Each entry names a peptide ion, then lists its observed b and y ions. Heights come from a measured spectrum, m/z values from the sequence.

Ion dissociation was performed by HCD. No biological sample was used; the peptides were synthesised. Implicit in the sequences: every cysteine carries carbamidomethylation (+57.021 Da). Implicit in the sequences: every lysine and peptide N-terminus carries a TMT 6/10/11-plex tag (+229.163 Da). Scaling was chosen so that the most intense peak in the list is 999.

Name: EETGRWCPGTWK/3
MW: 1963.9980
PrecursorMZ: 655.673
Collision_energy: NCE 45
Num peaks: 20
359.21 609 b1
376.28 999 y1
401.72 230 b5^2+
488.26 589 b2
489.26 120 y6^2+
562.36 509 y2
574.77 50 b7^2+
589.30 330 b3
646.32 360 b4
651.81 50 b9^2+
660.35 180 y8^2+
688.86 60 y9^2+
720.42 390 y4
739.38 60 y10^2+
802.43 80 b5
817.48 649 y5
977.51 90 y6
988.50 40 b6
1302.61 60 b9
1376.71 50 y9

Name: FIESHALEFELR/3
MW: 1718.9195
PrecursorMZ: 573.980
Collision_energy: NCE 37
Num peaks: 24
175.12 380 y1
288.20 689 y2
377.24 290 b1
417.25 70 y3
422.23 999 b5^2+
457.75 490 b6^2+
490.32 250 b2
507.77 90 y8^2+
514.29 100 b7^2+
551.29 30 y9^2+
564.31 330 y4
578.81 160 b8^2+
619.37 619 b3
652.35 30 b9^2+
693.36 360 y5
706.40 929 b4
716.87 20 b10^2+
806.44 549 y6
843.46 30 b5
877.48 559 y7
914.49 20 b6
1014.54 30 y8
1101.57 20 y9
1230.61 20 y10

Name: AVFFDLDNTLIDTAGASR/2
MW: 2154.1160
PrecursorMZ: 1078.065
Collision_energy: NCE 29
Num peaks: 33
175.12 140 y1
262.15 40 y2
301.21 460 b1
333.19 30 y3
390.21 80 y4
400.28 589 b2
461.25 70 y5
547.34 380 b3
562.29 999 y6
677.32 160 y7
694.41 200 b4
790.41 80 y8
809.44 719 b5
903.49 90 y9
922.52 140 b6
1004.54 80 y10
1037.55 539 b7
1118.58 579 y11
1151.59 100 b8
1233.61 170 y12
1252.64 110 b9
1346.69 569 y13
1365.73 120 b10
1461.72 270 y14
1478.81 130 b11
1593.84 310 b12
1608.79 260 y15
1694.88 30 b13
1755.85 340 y16
1765.92 30 b14
1822.94 20 b15
1854.92 160 y17
1981.01 30 b17

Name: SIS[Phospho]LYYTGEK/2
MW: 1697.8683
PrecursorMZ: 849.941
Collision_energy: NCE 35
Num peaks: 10
317.20 999 b1
376.28 959 y1
430.29 519 b2
505.32 180 y2
562.34 619 y3
663.39 609 y4
826.45 629 y5
873.43 40 b5
989.51 440 y6
1102.60 200 y7

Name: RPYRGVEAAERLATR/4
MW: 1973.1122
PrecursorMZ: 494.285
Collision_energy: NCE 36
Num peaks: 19
175.12 874 y1
276.17 125 y2
308.70 749 y5^2+
347.20 624 y3
363.21 125 b7^3+
386.27 125 b1
401.75 250 b4^2+
444.26 999 y8^2+
453.58 125 b10^3+
460.29 874 y4
505.62 375 b11^3+
508.78 250 y9^2+
530.29 624 y14^3+
544.31 500 b7^2+
558.31 125 y10^2+
586.82 999 y11^2+
600.67 624 b14^3+
615.35 250 b9^2+
679.87 500 b10^2+

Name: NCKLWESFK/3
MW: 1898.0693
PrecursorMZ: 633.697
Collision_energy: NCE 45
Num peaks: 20
344.21 689 b1
376.28 999 y1
431.25 619 b3^2+
487.80 450 b4^2+
504.24 509 b2
523.34 470 y2
580.84 210 b5^2+
610.38 959 y3
645.36 290 b6^2+
688.87 100 b7^2+
698.42 30 y7^2+
739.42 569 y4
762.41 20 b8^2+
778.44 50 y8^2+
861.50 190 b3
925.50 529 y5
974.59 190 b4
1038.58 230 y6
1160.67 50 b5
1289.71 50 b6

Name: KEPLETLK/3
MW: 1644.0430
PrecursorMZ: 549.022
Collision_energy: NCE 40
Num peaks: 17
294.22 180 b1^2+
358.74 529 b2^2+
376.28 999 y1
407.27 190 b3^2+
463.81 190 b4^2+
489.36 310 y2
528.33 430 b5^2+
578.85 250 b6^2+
587.43 100 b1
590.41 280 y3
635.39 100 b7^2+
716.47 90 b2
719.45 280 y4
929.59 350 y6
1055.65 90 b5
1058.63 90 y7
1156.70 80 b6